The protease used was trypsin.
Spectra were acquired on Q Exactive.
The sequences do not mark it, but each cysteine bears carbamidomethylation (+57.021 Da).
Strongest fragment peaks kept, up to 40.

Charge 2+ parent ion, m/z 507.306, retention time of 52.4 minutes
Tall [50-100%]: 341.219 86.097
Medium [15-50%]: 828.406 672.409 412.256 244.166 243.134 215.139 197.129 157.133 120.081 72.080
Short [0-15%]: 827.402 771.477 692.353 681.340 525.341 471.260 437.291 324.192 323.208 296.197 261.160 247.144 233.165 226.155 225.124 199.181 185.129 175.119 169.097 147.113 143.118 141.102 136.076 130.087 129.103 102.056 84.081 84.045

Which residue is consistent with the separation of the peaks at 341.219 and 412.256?
Observed difference: 71.037. Matching residue: alanine (A). Residue mass: 71.037.

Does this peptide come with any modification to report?
No modification to report.

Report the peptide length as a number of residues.
It contains 9 residues.

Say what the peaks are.
* 72.080 = imm. V
* 84.045 = imm. E-H2O
* 84.081 = imm. K-NH3
* 86.097 = imm. L/I
* 102.056 = a1
* 120.081 = imm. F
* 129.103 = y1-H2O
* 130.087 = y1-NH3
* 141.102 = internal-AP-CO
* 147.113 = y1
* 157.133 = internal-IA-CO
* 169.097 = internal-AP
* 185.129 = internal-IA
* 215.139 = a2
* 225.124 = b2-H2O
* 226.155 = y2-H2O
* 233.165 = internal-FI-CO
* 243.134 = b2
* 244.166 = y2
* 247.144 = internal-VF
* 261.160 = internal-FI
* 323.208 = y3-H2O
* 324.192 = b3-H2O
* 341.219 = y3
* 412.256 = y4
* 471.260 = b4-H2O
* 525.341 = y5
* 672.409 = y6
* 771.477 = y7

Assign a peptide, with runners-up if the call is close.
ELVFIAPPK [0.99]